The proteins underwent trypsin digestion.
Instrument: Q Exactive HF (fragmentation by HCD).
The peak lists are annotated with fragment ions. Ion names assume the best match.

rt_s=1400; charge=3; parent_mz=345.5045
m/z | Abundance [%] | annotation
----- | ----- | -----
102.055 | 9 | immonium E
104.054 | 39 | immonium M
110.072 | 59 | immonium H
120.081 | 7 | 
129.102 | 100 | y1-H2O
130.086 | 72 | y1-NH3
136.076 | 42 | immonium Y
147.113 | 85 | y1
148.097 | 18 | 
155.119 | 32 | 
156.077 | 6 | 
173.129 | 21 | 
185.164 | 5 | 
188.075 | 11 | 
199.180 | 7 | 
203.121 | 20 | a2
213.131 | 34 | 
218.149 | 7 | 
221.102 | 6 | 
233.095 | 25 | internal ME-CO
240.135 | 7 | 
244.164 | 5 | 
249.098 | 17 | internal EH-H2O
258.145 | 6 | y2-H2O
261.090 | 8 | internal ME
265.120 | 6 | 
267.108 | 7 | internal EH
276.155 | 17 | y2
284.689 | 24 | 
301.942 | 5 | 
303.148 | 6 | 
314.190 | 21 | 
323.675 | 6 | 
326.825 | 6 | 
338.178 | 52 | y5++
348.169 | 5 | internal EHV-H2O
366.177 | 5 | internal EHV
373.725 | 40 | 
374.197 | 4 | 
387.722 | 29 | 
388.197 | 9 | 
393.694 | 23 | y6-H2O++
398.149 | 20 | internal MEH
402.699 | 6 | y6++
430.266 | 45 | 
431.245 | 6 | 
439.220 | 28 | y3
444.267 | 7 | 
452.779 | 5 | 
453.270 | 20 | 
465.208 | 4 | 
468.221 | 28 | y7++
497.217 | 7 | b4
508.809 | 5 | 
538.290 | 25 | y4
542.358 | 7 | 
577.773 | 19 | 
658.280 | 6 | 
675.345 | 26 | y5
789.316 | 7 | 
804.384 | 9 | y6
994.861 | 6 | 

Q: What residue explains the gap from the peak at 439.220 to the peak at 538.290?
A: The spacing comes out at 99.070. That corresponds to valine (V), residue mass 99.068.

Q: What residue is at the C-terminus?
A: It is lysine (K).

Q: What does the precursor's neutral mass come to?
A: The calculation (m/z − 1.00728) × 3 returns 1033.492 Da.

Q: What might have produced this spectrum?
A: VMEHVYEK
Confidence in the match: almost certain, 99%

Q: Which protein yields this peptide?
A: WD repeat-containing protein 48 (Wdr48, Q8BH57), residues 596 to 603.

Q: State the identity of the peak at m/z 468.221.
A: m/z 468.221 is labelled y7++, which refers to the last 7 residues (MEHVYEK), charge 2+.